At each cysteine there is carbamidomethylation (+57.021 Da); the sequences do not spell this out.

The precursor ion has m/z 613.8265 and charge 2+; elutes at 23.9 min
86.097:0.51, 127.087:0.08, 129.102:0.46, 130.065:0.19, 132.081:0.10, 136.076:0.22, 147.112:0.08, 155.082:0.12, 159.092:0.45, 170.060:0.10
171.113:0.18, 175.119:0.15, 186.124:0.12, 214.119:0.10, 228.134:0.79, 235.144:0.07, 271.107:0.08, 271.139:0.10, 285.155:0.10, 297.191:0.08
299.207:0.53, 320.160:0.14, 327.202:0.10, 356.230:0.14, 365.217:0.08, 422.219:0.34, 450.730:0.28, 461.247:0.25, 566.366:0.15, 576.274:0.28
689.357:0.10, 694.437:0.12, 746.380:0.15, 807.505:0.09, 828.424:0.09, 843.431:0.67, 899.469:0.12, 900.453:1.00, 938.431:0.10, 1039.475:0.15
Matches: {"LGGVGPGLDAQSR": "99%"}
Mods: none; Formula: C51H87N17O18; Precursor mass error: -2.5 ppm; Share of listed intensity explained: 64%; Cleavages seen: 9 of 12; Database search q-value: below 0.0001; From protein: Beta-lactamase family protein (CCNA_01638, A0A0H3C8K6); Residues: 421-433; Neutral mass: 1225.638 Da; Residues the ladder does not order: L1-G2, A10-S12
Fragment annotation:
86.097:0.51 (immonium L/I), 127.087:0.08 (internal GP-CO), 129.102:0.46 (n/a), 130.065:0.19 (n/a), 132.081:0.10 (n/a), 136.076:0.22 (n/a), 147.112:0.08 (n/a), 155.082:0.12 (internal GP), 159.092:0.45 (n/a), 170.060:0.10 (n/a)
171.113:0.18 (b(2)), 175.119:0.15 (y(1)), 186.124:0.12 (n/a), 214.119:0.10 (internal GGV), 228.134:0.79 (b(3)), 235.144:0.07 (n/a), 271.107:0.08 (n/a), 271.139:0.10 (internal GGVG), 285.155:0.10 (n/a), 297.191:0.08 (n/a)
299.207:0.53 (a(4)), 320.160:0.14 (n/a), 327.202:0.10 (b(4)), 356.230:0.14 (n/a), 365.217:0.08 (n/a), 422.219:0.34 (y(8) 2+), 450.730:0.28 (y(9) 2+), 461.247:0.25 (y(4)), 566.366:0.15 (n/a), 576.274:0.28 (y(5))
689.357:0.10 (y(6)), 694.437:0.12 (n/a), 746.380:0.15 (y(7)), 807.505:0.09 (n/a), 828.424:0.09 (n/a), 843.431:0.67 (y(8)), 899.469:0.12 (n/a), 900.453:1.00 (y(9)), 938.431:0.10 (n/a), 1039.475:0.15 (n/a)

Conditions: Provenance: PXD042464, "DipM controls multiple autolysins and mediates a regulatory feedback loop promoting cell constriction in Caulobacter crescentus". The analysed material came from Caulobacter vibrioides. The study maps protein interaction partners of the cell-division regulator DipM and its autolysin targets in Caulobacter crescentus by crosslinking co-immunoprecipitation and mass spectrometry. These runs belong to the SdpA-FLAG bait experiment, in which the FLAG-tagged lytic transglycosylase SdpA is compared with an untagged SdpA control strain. Peptides were produced with trypsin as the protease. Tandem mass spectra were obtained on Q Exactive Plus by means of HCD fragmentation.